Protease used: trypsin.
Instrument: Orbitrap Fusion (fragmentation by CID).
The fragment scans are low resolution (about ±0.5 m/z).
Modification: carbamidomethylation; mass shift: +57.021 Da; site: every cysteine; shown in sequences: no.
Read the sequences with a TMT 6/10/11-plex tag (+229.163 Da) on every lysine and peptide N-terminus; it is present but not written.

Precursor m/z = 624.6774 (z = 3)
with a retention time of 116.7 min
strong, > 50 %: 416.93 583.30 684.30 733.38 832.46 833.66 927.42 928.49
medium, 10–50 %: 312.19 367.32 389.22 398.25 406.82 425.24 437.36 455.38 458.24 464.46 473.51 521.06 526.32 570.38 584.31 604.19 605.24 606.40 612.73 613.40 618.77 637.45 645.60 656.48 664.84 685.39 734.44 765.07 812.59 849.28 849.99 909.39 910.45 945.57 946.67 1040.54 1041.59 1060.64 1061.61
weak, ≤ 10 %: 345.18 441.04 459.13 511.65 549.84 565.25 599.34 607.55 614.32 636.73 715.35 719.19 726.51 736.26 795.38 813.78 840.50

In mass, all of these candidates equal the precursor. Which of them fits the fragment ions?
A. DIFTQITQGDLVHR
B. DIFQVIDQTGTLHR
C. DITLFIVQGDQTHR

B
Matched b and y ions per candidate: 6 for A, 20 for B and 5 for C.

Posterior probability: 99%
Peak identities: b5 = 832.46; b4 = 733.38; y5 = 583.30; y8 = 927.42; y6 = 684.30; b9 2+ = 645.60; b4 13C = 734.44; precursor-H2O 3+ = 618.77; b3 = 605.24; b6 = 945.57; y9 2+ = 521.06; y8 2+ = 464.46; b2 = 458.24; b7 = 1060.64; y5 13C = 584.31; y6 13C = 685.39; b6 13C = 946.67; y4 = 526.32; y9 = 1040.54; y2 = 312.19; b3 13C = 606.40; y8-H2O = 909.39; y3 = 425.24; b7 13C = 1061.61; y10 2+ = 570.38; y8-H2O 2+ = 455.38; y7 2+ = 406.82; b10-H2O 2+ = 664.84; y7-NH3 = 795.38; b1 = 345.18; b2 13C = 459.13; y5-H2O = 565.25; b13-H2O 2+ = 840.50